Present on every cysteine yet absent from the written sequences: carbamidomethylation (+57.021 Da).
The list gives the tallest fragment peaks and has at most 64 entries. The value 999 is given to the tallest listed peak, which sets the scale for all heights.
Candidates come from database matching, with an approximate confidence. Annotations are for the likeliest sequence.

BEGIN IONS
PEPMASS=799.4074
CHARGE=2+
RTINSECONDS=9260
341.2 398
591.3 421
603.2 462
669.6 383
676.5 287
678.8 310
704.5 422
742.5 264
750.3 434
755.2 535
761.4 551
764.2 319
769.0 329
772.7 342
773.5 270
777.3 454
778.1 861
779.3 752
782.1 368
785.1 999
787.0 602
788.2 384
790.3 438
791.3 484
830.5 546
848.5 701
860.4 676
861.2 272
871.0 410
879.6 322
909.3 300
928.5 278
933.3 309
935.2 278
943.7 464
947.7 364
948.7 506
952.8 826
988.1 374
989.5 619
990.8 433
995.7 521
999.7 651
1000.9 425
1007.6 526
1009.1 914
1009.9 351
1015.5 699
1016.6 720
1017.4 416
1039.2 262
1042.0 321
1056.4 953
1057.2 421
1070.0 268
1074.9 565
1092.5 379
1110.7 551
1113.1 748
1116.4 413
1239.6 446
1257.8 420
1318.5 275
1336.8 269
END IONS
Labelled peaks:
y_5: 591.3
y_6 +L: 704.5
y_7 +S: 791.3
y_8 +G: 848.5
y_9 +F: 995.7
y_10 +D: 1110.7
y_11 +F: 1257.8
b_3 +[+43.0058]-VVV: 341.2
b_5 +FD: 603.2
b_6 +F: 750.3
b_9 +GSL: 1007.6
b_12 +DTL: 1336.8
b_12-18: 1318.5
p-18(2+): 790.3
Best match: [+43.0058]-VVVFDFGSLDTLDK
Conf.: 85%
Modifications: carbamylation on the N-terminus
Molecular formula: C73H112N16O24
Mass error: -2.1 ppm
Cleavages seen: 8 of 13
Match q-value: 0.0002
Protein's organism: Bacillus subtilis
Measured neutral mass: 1596.800 Da
Stretches of unproven order: V1-V3, D10-L12, D13-K14

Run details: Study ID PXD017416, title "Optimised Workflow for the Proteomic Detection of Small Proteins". Species of origin: Bacillus subtilis subsp. subtilis str. 168. Recorded for this sample: strain: 168 trp+; material: cells; extract: Lys-C digest; method: LTQ Orbitrap Elite, CID. The experiment used CID for fragmentation. The fragment scans are low resolution (about ±0.5 m/z).